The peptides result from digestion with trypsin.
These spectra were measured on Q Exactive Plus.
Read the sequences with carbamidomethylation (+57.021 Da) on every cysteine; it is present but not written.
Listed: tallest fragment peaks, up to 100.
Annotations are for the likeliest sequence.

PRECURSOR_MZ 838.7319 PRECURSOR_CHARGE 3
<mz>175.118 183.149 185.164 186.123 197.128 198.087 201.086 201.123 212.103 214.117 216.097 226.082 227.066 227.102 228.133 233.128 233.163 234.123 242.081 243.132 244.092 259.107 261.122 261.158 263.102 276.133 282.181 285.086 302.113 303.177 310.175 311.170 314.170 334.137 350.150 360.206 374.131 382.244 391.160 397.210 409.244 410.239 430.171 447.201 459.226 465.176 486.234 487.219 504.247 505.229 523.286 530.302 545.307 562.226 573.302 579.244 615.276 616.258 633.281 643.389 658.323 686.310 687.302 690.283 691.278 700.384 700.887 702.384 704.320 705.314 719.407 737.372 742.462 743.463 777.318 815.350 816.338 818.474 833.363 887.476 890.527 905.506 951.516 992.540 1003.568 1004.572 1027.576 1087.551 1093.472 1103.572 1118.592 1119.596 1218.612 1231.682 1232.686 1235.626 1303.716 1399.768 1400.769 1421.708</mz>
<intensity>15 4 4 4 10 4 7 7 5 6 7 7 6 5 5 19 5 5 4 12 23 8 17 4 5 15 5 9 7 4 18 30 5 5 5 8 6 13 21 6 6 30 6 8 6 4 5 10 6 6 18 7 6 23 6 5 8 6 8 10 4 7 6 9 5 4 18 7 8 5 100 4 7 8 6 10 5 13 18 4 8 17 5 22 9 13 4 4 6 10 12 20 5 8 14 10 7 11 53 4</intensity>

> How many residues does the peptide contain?
Residues: 21.

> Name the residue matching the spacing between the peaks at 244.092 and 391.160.
Spacing 147.068 -> phenylalanine (F), residue mass 147.068.

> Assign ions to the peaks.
{"310.18": "y2", "409.24": "y3", "523.29": "y4", "719.41": "y6", "360.21": "y6(2+)", "818.47": "y7", "905.51": "y8", "992.54": "y9", "1235.63": "y11", "1421.71": "y12", "244.09": "b2", "391.16": "b3", "504.25": "b4", "633.28": "b5", "704.32": "b6", "833.36": "b7", "1093.47": "b9", "702.38": "y6-NH3", "1103.57": "y10-NH3", "226.08": "b2-H2O", "227.07": "b2-NH3", "374.13": "b3-NH3", "486.23": "b4-H2O", "487.22": "b4-NH3", "615.28": "b5-H2O", "616.26": "b5-NH3", "686.31": "b6-H2O", "687.30": "b6-NH3", "815.35": "b7-H2O", "816.34": "b7-NH3", "216.10": "a2", "311.17": "internal PVN", "314.17": "internal LEA", "410.24": "internal VPVN", "430.17": "internal WDQ", "447.20": "internal PYW", "465.18": "internal YWD", "505.23": "internal DFLE", "562.23": "internal PYWD", "573.30": "internal PVNVY", "690.28": "internal PYWDQ", "777.32": "internal PYWDQS"}

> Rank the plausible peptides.
QDFLEAEPYWDQSSVPVNVYK (secure)
Probably mixed in: FQPAIDNFVLNLQR [z=2] - y1 175.12, b2 276.13, y2 303.18, y4 530.30, y5 643.39, y8 1003.57, y9 1118.59, y10 1231.68, y12 1399.77